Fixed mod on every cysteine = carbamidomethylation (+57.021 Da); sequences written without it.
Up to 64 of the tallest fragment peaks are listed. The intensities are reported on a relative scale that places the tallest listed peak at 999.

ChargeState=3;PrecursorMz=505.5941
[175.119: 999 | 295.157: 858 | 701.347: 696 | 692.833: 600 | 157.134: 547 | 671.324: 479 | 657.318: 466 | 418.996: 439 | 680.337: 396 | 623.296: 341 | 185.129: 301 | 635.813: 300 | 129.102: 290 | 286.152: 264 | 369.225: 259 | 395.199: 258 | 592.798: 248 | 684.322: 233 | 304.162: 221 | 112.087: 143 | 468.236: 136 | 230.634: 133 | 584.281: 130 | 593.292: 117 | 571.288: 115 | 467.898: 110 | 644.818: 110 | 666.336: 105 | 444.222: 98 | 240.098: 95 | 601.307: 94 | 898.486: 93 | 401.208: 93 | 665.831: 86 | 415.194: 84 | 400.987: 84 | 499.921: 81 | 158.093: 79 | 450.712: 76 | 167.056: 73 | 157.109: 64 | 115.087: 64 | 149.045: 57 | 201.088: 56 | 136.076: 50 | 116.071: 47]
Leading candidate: LAEQQRAEERER [firm, 99%]
Mods: none; Bond coverage: 8 of 11; Source protein: Plectin (PLEC, Q15149); Taxon: Homo sapiens; Precursor neutral mass: 1513.760 Da
What each peak is:
ion	m/z
immonium R-NH3	112.087
y1-H2O+	157.109
a2+	157.134
y1-NH3+	158.093
y1+	175.119
b2+	185.129
AE internal	201.088
y3++	230.634
y2-H2O+	286.152
y4++	295.157
y2+	304.162
y6++	395.199
y9+++	401.208
EER internal	415.194
y10+++	444.222
y11+++	467.898
y11+++ isotope	468.236
parent-NH3+++	499.921
y9-NH3++	592.798
y9++	601.307
y10-NH3++	657.318
y10++	665.831
y10++ isotope	666.336
y11-NH3++	692.833
y11++	701.347

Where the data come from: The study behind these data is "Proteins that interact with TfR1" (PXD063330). Derived from Homo sapiens. Recorded for this sample: material: cell lysate immunoprecipitate; genotype: stable Flag-TfR1 expression; treatment: anti-Flag pull-down (bait Flag-TfR1); extract: anti-Flag immunoprecipitation, gel-excised tryptic digest. The protein sample was treated with trypsin for digestion. Measured on Q Exactive (HCD).